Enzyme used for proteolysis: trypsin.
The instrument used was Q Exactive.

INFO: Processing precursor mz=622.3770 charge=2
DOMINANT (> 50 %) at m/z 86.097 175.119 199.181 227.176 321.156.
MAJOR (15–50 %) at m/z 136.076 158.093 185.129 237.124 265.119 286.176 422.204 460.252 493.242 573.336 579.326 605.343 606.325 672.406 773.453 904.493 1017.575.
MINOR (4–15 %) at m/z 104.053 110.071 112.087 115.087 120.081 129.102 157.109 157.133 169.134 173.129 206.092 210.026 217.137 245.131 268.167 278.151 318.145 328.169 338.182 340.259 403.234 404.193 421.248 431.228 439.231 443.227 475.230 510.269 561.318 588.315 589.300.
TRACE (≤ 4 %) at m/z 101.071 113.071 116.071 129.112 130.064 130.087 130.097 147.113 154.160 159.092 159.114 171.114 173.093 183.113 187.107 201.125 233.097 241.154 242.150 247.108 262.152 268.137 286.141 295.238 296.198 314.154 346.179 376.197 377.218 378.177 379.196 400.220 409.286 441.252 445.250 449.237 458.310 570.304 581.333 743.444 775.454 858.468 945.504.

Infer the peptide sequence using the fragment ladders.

Since the precursor at m/z 622.3770 has charge 2+, its neutral mass is 1242.739 Da.

Stepping through the y ions from the C-terminus, beginning from water plus a proton (19.018):
y1 175.119: +156.101 = R
y2 262.152: +87.033 = S
y4 460.252: +198.100 = tentatively P + T, order unknown
y5 573.336: +113.084 = L/I
y6 672.406: +99.070 = V
y7 773.453: +101.047 = T
y8 904.493: +131.040 = M
y9 1017.575: +113.082 = L/I
Going from the last y ion to the whole peptide (MH+): 226.17 = tentatively L/I + L/I

With a proton (1.007) as the starting point, the b ladder from the N-terminus reads:
b2 227.176: +226.169 = tentatively L/I + L/I
b3 340.259: +113.083 = L/I

That gives [gap 226.169]LMTVL[gap 198.100]SR; these steps do not settle the rest. Mass does not tell L from I, so L stands for either.

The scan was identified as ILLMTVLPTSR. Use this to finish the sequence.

IL weighs 226.168, for the gap of 226.169.
PT weighs 198.100, for the gap of 198.100.
Calculated mass 1242.737 Da; observed 1242.739 Da.

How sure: confident
Explained peaks: y1 (175.119), y2 (262.152), y4 (460.252), y5 (573.336), y6 (672.406), y7 (773.453), y8 (904.493), y9 (1017.575), b2 (227.176), b3 (340.259), y1-H2O (157.109), y1-NH3 (158.093), y4-NH3 (443.227), a2 (199.181), int(TV-CO) (173.129), int(TV-H2O) (183.113), int(TV) (201.125), int(LM-CO) (217.137), int(MT) (233.097), int(LM) (245.131), int(PTS) (286.141), int(LMT-H2O) (328.169), int(LMT) (346.179), int(LMTV) (445.250), imm(L/I) (86.097), imm(M) (104.053), imm(R-NH3) (112.087), imm(R) (129.112)
Looks chimeric with: VSLSDAVDLVAR, charge 2, m/z 622.85; its peaks: b2 (187.107), y4 (458.310), y7 (743.444), y8 (858.468), y9 (945.504)